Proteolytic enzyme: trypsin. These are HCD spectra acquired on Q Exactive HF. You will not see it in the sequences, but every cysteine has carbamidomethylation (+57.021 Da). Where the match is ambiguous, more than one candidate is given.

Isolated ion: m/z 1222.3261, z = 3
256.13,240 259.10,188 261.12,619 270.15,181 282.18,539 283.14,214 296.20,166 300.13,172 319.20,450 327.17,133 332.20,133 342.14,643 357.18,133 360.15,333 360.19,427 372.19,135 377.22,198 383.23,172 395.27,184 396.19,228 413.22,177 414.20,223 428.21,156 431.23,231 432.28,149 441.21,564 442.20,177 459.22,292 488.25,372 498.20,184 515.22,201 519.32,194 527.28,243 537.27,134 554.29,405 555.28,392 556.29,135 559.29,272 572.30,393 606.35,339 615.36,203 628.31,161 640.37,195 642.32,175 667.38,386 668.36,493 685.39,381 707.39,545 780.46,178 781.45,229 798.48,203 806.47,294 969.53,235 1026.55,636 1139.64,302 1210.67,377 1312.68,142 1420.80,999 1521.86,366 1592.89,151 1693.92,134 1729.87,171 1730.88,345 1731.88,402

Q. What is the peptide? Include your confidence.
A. SGNTVLLIGSAGGNAPYVQATTATPIALGYVTSSIATK - 99%

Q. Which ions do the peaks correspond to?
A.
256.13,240[n/a] 259.10,188[b3] 261.12,619[internal PY] 270.15,181[internal ATP] 282.18,539[internal PIA] 283.14,214[internal NAP] 296.20,166[n/a] 300.13,172[internal AGGN] 319.20,450[y3] 327.17,133[n/a] 332.20,133[n/a] 342.14,643[b4-H2O] 357.18,133[n/a] 360.15,333[b4] 360.19,427[internal PYV] 372.19,135[internal GNTV] 377.22,198[n/a] 383.23,172[internal ATPI] 395.27,184[internal PIAL] 396.19,228[n/a] 413.22,177[n/a] 414.20,223[n/a] 428.21,156[n/a] 431.23,231[a5] 432.28,149[y4] 441.21,564[b5-H2O] 442.20,177[b5-NH3] 459.22,292[b5] 488.25,372[internal PYVQ] 498.20,184[n/a] 515.22,201[n/a] 519.32,194[y5] 527.28,243[n/a] 537.27,134[n/a] 554.29,405[b6-H2O] 555.28,392[b6-NH3] 556.29,135[n/a] 559.29,272[internal PYVQA] 572.30,393[b6] 606.35,339[y6] 615.36,203[n/a] 628.31,161[n/a] 640.37,195[n/a] 642.32,175[n/a] 667.38,386[b7-H2O] 668.36,493[b7-NH3] 685.39,381[b7] 707.39,545[y7] 780.46,178[b8-H2O] 781.45,229[b8-NH3] 798.48,203[b8] 806.47,294[y8] 969.53,235[y9] 1026.55,636[y10] 1139.64,302[y11] 1210.67,377[y12] 1312.68,142[b15] 1420.80,999[y14] 1521.86,366[y15] 1592.89,151[y16] 1693.92,134[y17] 1729.87,171[n/a] 1730.88,345[n/a] 1731.88,402[n/a]